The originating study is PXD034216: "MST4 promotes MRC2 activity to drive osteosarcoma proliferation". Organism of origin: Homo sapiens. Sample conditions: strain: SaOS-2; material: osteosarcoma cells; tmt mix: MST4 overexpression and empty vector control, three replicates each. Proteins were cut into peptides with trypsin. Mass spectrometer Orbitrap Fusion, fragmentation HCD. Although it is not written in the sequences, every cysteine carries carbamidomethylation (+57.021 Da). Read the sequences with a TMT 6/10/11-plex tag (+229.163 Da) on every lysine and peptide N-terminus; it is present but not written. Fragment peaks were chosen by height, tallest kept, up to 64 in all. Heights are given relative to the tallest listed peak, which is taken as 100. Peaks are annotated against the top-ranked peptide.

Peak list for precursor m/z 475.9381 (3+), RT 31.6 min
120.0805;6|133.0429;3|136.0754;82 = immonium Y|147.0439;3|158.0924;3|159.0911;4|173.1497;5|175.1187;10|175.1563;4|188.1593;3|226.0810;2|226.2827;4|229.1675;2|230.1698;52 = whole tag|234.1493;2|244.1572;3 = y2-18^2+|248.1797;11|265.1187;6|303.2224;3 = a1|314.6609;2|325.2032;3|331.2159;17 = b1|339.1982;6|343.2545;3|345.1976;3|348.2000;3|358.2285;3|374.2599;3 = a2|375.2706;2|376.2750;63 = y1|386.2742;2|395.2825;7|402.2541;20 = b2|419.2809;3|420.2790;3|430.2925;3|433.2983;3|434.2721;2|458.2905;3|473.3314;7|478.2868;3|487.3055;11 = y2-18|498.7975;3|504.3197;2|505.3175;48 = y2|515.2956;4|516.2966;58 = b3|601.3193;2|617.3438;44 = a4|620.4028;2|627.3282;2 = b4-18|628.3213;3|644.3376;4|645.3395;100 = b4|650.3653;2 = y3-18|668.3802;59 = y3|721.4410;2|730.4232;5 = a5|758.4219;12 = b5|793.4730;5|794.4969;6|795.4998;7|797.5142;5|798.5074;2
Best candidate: TANEIYEK (confidence 0.99)
Chemical formula: C58[13C]8H106N12[15N]2O20
Theoretical neutral mass: 1424.7917 Da
Mass error: +0.5 ppm
Matched intensity: 77%
Bond coverage: 7 of 7
Taxon: Homo sapiens